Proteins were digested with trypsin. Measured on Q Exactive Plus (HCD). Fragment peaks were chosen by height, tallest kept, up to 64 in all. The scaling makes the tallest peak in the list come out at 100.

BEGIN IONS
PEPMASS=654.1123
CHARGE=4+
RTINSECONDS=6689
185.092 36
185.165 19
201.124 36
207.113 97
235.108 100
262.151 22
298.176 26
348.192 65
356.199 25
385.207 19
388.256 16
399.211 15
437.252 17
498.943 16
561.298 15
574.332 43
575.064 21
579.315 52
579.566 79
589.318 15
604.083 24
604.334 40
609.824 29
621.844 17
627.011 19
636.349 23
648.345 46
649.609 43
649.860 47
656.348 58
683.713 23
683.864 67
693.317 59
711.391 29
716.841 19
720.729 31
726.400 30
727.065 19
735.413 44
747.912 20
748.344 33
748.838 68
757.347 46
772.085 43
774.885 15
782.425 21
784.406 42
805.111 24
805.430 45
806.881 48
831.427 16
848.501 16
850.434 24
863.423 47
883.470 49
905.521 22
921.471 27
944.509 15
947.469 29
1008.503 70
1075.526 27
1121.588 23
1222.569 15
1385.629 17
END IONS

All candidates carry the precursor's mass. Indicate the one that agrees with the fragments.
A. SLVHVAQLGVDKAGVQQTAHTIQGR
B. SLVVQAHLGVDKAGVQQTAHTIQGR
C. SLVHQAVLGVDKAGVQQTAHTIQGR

C, SLVHQAVLGVDKAGVQQTAHTIQGR. In terms of matched b and y ions, the counts are 20 for A, 18 for B and 22 for C.

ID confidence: confident, 99%
Assignments: 574.332: y5; 711.391: y6; 356.199: y6++; 782.425: y7; 883.470: y8; 648.345: y12++; 683.864: y13++; 747.912: y14++; 498.943: y14+++; 805.430: y15++; 589.318: y17+++; 627.011: y18+++; 683.713: y20+++; 726.400: y21+++; 772.085: y22+++; 579.315: y22++++; 805.111: y23+++; 604.083: y23++++; 201.124: b2; 437.252: b4; 636.349: b6; 735.413: b7; 848.501: b8; 905.521: b9; 1121.588: y10-H2O; 561.298: y10-H2O++; 649.609: prec-H2O++++; 649.860: prec-NH3++++; 385.207: int(LGVD); 579.566: y22++++ isotope; 604.334: y23++++ isotope
Looks chimeric with: AYLVQYM(+15.99)QYQGSLHSR (3+, m/z 653.98): 235.108: b2; 262.151: y2; 348.192: b3; 399.211: y3; 656.348: y6; 784.406: y7; 947.469: y8; 1075.526: y9; 1222.569: y10; 1385.629: y11